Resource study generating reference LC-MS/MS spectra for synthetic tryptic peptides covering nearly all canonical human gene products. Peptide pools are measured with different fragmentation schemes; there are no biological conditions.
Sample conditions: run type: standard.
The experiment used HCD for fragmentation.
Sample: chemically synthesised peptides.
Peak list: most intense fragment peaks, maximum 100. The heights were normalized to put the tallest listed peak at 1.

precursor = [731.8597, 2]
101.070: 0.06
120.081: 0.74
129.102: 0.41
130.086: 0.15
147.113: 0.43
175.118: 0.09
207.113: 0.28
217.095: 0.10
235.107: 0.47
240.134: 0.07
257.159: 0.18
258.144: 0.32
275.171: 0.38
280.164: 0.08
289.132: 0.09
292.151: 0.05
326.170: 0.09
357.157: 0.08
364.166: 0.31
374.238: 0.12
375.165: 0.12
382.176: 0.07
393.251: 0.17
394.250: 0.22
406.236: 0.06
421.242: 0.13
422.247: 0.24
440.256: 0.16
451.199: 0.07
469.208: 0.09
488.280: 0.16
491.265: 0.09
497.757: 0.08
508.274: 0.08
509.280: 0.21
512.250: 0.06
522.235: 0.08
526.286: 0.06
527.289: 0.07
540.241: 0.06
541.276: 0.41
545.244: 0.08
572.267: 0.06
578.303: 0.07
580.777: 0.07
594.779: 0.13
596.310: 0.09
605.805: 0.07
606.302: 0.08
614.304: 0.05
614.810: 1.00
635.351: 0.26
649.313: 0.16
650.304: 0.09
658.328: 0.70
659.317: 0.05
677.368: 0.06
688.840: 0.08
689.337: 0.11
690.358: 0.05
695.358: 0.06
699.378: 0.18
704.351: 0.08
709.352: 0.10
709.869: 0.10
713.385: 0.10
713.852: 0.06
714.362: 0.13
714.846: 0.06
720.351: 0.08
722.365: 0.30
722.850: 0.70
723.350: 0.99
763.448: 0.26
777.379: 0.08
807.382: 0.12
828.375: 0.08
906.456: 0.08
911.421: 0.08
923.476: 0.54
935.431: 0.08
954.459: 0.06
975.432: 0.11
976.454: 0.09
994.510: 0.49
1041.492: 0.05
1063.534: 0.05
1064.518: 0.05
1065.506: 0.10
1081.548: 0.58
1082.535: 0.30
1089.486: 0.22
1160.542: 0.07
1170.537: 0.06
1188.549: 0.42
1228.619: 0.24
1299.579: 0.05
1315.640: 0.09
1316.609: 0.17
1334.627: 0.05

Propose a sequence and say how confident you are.
FSFSAC[+57.0215]KFNVQK, 0.99

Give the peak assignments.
[(147.113, "y1 +K"), (275.171, "y2 +Q"), (374.238, "y3 +V"), (488.280, "y4 +N"), (635.351, "y5 +F"), (763.448, "y6 +K"), (923.476, "y7 +C[+57.0215]"), (994.510, "y8 +A"), (497.757, "y8^2"), (1081.548, "y9 +S"), (541.276, "y9^2"), (1228.619, "y10 +F"), (614.810, "y10^2"), (1315.640, "y11 +S"), (658.328, "y11^2"), (235.107, "b2 +FS"), (382.176, "b3 +F"), (469.208, "b4 +S"), (540.241, "b5 +A"), (828.375, "b7 +C[+57.0215]K"), (975.432, "b8 +F"), (1089.486, "b9 +N"), (545.244, "b9^2"), (1188.549, "b10 +V"), (594.779, "b10^2"), (1316.609, "b11 +Q"), (129.102, "y1-H2O"), (130.086, "y1-NH3"), (257.159, "y2-H2O"), (258.144, "y2-NH3"), (906.456, "y7-NH3"), (1063.534, "y9-H2O"), (1064.518, "y9-NH3"), (605.805, "y10-H2O^2"), (606.302, "y10-NH3^2"), (649.313, "y11-H2O^2"), (217.095, "b2-H2O"), (364.166, "b3-H2O"), (451.199, "b4-H2O"), (522.235, "b5-H2O"), (1170.537, "b10-H2O"), (1299.579, "b11-NH3"), (207.113, "a2"), (512.250, "a5"), (722.850, "precursor-H2O^2"), (723.350, "precursor-NH3^2"), (289.132, "internal-C[+57.0215]K"), (101.070, "imm. Q"), (120.081, "imm. F")]

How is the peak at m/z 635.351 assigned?
The ion y5 accounts for m/z 635.351: the last 5 residues (FNVQK), charge 1+.